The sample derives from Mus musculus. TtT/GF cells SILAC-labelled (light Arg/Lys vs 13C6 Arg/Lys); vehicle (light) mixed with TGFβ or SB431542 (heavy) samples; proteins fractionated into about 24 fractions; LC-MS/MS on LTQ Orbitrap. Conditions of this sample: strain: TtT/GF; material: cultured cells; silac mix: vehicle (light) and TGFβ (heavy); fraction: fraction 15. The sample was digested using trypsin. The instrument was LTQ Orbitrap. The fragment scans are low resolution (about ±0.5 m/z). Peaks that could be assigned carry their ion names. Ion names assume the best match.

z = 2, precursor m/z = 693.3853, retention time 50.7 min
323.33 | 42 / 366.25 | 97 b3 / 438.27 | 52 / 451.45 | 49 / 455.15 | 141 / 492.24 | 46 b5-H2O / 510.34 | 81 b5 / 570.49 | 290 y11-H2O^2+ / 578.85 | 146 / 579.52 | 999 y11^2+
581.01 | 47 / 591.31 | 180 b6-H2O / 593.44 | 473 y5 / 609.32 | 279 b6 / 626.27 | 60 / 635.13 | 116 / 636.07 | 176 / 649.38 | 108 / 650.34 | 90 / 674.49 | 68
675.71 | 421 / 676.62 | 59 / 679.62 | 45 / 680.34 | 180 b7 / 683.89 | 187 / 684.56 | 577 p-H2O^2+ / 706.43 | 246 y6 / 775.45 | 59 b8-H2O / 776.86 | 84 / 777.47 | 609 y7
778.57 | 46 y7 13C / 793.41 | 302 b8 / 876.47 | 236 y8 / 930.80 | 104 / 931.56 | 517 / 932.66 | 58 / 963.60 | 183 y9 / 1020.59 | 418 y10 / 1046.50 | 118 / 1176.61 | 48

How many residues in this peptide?
13 residues in total.

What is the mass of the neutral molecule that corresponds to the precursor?
Multiplying (m/z − 1.00728) by 2 gives a neutral mass of 1384.756 Da.

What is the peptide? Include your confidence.
  VEHGSVALPAIMR(+6.02)	confident

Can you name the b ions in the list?
b3, b5, b6, b7 and b8.

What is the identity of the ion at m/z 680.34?
m/z 680.34 is assigned as b7, that is, the first 7 residues (VEHGSVA), charge 1+.

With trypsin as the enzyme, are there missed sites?
There are none.

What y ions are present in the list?
y5, y6, y7, y8, y9, y10 and y11.